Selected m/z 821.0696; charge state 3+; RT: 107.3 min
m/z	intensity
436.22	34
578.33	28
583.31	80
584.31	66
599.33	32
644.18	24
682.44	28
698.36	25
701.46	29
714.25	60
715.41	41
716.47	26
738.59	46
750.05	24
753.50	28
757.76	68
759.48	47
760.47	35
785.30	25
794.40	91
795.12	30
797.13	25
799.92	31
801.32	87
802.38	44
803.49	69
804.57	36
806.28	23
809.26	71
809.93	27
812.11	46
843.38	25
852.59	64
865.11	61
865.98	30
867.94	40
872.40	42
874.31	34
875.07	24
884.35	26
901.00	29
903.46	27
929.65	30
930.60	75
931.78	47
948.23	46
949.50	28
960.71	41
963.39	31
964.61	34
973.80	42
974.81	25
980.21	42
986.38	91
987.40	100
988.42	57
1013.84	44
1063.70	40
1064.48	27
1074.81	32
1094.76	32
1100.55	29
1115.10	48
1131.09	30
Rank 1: VTSTLTIKESDWLGESMFTC[Carbamidomethyl]R (85%)
Formula: C106H169N27O36S2
Monoisotopic mass: 2460.1665 Da
Share of listed intensity explained: 28%
Order not fixed by the main ion series: V1-T2, S3-K8, E9-S10, G14-E15, T19-R21
Assignments: 987.40 (y8), 801.32 (y6), 583.31 (y4), 809.26 (y13^2), 714.25 (y5), 988.42 (y8 iso1), 802.38 (y6 iso1), 1013.84 (b18^2), 874.31 (b16^2), 436.22 (y3), 1131.09 (y19^2), 1100.55 (y9), 701.46 (y11^2), 698.36 (b7-H2O), 644.18 (y10^2)

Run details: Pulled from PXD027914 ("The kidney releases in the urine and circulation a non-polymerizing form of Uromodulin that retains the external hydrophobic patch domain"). The sample was obtained from Homo sapiens. Conditions of this sample: method: Orbitrap Fusion Lumos, trypsin digest, CID. The protease here was trypsin. Ions fragmented via CID. Fragment m/z values are accurate only to about 0.5.